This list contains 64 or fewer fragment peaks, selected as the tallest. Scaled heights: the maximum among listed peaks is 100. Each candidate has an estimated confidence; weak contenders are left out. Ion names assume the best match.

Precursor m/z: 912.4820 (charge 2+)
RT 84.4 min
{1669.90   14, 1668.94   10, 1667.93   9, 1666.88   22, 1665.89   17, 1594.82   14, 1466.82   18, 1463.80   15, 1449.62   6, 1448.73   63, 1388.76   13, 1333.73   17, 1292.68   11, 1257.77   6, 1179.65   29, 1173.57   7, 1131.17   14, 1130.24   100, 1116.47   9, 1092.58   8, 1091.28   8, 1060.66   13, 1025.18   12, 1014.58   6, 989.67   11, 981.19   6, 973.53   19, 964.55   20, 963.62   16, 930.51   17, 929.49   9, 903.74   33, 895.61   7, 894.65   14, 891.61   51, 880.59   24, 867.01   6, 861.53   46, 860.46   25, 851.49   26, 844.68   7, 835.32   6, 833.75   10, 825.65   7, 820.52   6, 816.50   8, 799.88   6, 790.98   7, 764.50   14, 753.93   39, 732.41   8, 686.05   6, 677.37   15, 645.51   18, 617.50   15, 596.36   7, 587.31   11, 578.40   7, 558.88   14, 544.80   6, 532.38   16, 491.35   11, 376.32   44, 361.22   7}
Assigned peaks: 361.22 [b1] | 376.32 [y1] | 491.35 [y2] | 532.38 [b3] | 617.50 [a4] | 645.51 [b4] | 677.37 [y4] | 732.41 [b5] | 764.50 [y5] | 851.49 [y6] | 860.46 [b6] | 903.74 [parent-H2O²⁺] | 964.55 [y7] | 973.53 [b7] | 1060.66 [b8] | 1092.58 [y8] | 1179.65 [y9] | 1292.68 [y10] | 1333.73 [b11] | 1388.76 [y11-H2O] | 1448.73 [b12] | 1449.62 [b12 iso1] | 1463.80 [y12]
Best match: [TMT6plex]-MGNLSQLSSGEDK[TMT6plex] [confident]
Intensity explained: 42%; Bonds covered: 10 of 12; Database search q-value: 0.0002; Taxon: Homo sapiens; Neutral mass: 1822.949 Da

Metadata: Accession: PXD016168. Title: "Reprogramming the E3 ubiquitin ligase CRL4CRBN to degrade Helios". The sample material stems from Homo sapiens. Sample conditions: run type: fraction series; strain: Jurkat; material: cells; health: T-cell acute lymphoblastic leukemia cell line; time: 4 hours; tmt channels: vehicle (DMSO) x3, ALV1 1 µM, ALV2 1 µM; fraction: 22. The proteins underwent trypsin digestion. Instrument: Orbitrap Fusion Lumos; fragmentation: CID. The fragment scans are low resolution (about ±0.5 m/z).